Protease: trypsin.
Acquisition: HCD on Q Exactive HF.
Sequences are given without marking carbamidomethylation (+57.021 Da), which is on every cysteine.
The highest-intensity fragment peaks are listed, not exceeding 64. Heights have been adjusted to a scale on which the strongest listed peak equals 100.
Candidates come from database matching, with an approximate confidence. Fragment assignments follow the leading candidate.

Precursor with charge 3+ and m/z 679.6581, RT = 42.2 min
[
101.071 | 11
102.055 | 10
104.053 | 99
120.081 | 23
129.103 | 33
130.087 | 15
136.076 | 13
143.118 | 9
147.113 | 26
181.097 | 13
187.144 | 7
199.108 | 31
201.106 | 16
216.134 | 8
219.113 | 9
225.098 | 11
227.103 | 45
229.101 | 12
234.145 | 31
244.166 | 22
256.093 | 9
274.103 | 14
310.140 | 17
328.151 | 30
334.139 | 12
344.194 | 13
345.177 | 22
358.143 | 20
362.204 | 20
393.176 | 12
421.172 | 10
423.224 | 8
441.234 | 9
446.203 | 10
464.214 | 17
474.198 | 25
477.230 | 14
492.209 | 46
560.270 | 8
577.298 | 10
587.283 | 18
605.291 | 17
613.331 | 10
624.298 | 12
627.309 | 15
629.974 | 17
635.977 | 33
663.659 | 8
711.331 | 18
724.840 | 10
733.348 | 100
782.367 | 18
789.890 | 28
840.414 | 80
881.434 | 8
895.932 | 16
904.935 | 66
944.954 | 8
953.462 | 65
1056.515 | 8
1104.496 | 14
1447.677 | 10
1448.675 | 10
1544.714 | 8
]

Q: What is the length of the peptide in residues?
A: Number of residues: 18.

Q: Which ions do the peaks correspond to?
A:
101.071	immonium Q
102.055	immonium E
104.053	immonium M
120.081	immonium F
129.103	y1-H2O
130.087	y1-NH3
147.113	y1
199.108	int. PE-CO
201.106	a2
216.134	y2-H2O
227.103	int. PE
229.101	b2
234.145	y2
310.140	int. PET-H2O
328.151	int. PET
344.194	y3-H2O
345.177	y3-NH3
358.143	b3
362.204	y3
421.172	int. ASFD
441.234	int. PETL
477.230	y4
624.298	y5
627.309	y11 2+
635.977	y17 3+
711.331	y6
724.840	y13-NH3 2+
733.348	y13 2+
782.367	y7
789.890	y14 2+
840.414	y15 2+
881.434	y8
895.932	y16-H2O 2+
904.935	y16 2+
944.954	y17-NH3 2+
953.462	y17 2+
1447.677	y13-H2O
1448.675	y13-NH3

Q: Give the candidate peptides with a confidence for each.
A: MPETLPDRSEVASFDQSK (high)